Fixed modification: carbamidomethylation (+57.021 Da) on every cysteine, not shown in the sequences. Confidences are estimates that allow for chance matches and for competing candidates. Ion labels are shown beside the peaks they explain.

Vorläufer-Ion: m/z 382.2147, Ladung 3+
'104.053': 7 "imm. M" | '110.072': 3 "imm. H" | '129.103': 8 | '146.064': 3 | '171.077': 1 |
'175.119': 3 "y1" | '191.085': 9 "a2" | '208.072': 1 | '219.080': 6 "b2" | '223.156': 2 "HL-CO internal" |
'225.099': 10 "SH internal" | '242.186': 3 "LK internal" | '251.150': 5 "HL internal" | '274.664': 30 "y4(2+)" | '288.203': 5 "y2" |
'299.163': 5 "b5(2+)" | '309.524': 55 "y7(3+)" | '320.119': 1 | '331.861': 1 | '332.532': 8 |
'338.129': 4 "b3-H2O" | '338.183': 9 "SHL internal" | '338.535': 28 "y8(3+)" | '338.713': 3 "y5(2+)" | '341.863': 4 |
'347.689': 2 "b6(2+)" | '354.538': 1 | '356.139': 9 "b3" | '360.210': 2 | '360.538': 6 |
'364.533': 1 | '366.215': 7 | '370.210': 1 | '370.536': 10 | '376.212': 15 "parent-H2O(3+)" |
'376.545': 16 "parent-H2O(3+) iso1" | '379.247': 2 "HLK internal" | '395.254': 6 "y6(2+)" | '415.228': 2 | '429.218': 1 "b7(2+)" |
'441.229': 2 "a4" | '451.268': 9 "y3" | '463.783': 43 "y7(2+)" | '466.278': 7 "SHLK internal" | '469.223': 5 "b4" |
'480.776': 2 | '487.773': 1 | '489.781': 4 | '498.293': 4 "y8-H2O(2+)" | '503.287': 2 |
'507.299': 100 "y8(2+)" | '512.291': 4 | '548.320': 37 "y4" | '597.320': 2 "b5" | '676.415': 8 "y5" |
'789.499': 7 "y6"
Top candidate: MSHLKPYIR
Confidence in the match: confident
Formula: C52H85N15O12S
Calculated mass: 1143.6223 Da
Mass error: -0.0 ppm
Intensity explained: 87%
Backbone bonds with an ion: 8 of 8
Stretches of unproven order: none

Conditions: Sample details: run type: standard. Fragmentation used: HCD. No biological sample was used; the peptides were synthesised.